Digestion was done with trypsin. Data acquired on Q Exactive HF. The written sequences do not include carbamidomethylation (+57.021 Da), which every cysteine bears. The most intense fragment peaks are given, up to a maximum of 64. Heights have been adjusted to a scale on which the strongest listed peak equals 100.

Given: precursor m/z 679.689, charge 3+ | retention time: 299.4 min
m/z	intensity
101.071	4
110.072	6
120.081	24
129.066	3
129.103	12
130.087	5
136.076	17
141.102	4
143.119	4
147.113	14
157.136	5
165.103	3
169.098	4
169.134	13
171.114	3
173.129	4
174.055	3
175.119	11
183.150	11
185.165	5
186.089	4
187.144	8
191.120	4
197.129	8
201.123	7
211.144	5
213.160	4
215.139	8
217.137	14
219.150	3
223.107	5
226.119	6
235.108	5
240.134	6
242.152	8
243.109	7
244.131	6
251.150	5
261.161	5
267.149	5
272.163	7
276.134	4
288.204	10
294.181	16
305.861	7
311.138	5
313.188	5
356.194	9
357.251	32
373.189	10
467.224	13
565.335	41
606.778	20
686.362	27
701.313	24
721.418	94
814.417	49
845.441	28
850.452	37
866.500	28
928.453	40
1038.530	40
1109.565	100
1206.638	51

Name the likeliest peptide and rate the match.
GANLQAYLPAGMEGVSALFK (near certain, 99%)

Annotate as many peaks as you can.
mz,ion
1109.565,y11
721.418,y7
814.417,b8-NH3
565.335,y5
1038.530,y10
120.081,immonium F
136.076,immonium Y
294.181,y2
147.113,y1
467.224,b5-NH3
129.103,y1-H2O
183.150,LP-CO internal
356.194,b4
242.152,LQ internal
272.163,SAL internal
243.109,b3
226.119,PAG internal
244.131,GVS internal
211.144,LP internal
313.188,LQA internal
130.087,y1-NH3
261.161,LF internal
235.108,AY internal
169.098,PA internal
186.089,AN internal
101.071,a2
141.102,PA-CO internal
129.066,b2

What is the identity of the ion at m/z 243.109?
You are looking at b3 at m/z 243.109, which corresponds to the first 3 residues (GAN), charge 1+.

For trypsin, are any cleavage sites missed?
No.